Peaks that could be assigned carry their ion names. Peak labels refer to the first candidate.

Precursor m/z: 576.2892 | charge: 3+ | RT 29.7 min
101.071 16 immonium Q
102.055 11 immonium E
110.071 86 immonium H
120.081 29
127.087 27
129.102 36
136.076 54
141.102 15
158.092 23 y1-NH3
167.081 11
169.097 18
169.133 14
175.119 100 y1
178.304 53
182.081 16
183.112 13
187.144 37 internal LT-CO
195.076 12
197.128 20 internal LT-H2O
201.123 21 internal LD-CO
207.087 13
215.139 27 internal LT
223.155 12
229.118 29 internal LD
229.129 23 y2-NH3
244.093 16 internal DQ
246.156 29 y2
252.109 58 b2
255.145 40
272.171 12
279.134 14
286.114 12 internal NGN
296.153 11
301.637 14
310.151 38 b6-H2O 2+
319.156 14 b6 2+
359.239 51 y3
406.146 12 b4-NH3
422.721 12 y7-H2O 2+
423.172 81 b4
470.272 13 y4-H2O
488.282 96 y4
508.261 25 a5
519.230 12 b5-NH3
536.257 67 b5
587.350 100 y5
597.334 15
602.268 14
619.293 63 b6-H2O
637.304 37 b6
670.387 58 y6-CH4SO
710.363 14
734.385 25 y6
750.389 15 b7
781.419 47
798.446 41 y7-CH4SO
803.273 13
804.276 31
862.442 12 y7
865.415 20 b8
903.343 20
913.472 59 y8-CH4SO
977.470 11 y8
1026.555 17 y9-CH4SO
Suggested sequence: HNGNLTLDQM(ox)VEIAR (confidence 99%)
Mods: oxidation on M10; Formula: C71H119N23O25S; Share of listed intensity explained: 71%; Bond coverage: 12 of 14; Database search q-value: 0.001

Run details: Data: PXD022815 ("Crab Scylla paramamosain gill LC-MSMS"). Source species: Scylla paramamosain. The protease here was trypsin. Spectra from Orbitrap Fusion Lumos, fragmentation method HCD.